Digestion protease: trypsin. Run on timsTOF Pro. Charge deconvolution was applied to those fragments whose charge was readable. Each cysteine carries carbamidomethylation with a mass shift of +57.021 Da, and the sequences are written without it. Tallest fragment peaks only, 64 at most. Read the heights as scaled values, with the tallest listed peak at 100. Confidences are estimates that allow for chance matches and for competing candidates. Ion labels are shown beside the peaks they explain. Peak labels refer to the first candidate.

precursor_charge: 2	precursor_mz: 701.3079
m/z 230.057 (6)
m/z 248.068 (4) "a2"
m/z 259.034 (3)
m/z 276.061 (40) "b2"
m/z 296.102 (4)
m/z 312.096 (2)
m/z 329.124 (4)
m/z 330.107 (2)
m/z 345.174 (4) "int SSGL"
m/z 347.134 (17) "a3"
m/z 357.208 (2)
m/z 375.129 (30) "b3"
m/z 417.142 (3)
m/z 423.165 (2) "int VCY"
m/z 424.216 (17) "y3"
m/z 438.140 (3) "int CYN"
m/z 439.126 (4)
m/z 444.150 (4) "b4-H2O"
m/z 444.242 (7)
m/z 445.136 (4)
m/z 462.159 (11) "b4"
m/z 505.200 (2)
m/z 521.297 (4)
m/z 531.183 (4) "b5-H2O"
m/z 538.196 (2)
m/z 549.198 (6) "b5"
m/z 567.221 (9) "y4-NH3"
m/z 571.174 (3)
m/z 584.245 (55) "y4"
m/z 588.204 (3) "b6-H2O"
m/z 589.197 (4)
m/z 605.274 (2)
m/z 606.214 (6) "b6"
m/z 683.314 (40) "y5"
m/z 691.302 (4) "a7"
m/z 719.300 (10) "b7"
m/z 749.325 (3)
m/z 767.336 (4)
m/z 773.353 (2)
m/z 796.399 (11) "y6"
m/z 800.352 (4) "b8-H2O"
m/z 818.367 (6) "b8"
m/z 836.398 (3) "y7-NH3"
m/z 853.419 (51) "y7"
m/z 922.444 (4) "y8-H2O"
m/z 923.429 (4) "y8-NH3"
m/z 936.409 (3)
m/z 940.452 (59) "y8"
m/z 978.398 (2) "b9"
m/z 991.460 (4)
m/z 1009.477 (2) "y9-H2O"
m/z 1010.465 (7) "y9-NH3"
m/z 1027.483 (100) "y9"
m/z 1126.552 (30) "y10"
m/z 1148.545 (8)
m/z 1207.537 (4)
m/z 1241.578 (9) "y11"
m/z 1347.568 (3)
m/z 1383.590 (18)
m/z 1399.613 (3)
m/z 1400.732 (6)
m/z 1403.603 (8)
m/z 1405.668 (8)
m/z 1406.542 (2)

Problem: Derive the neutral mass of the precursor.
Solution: Take the m/z, subtract 1.00728, multiply what remains by 2, and you get 1400.601 Da.

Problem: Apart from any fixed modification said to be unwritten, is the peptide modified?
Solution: The answer is no.

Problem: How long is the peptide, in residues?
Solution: Number of residues: 12.

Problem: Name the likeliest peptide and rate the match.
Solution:
1. CDVSSGLVCYNK [almost certain]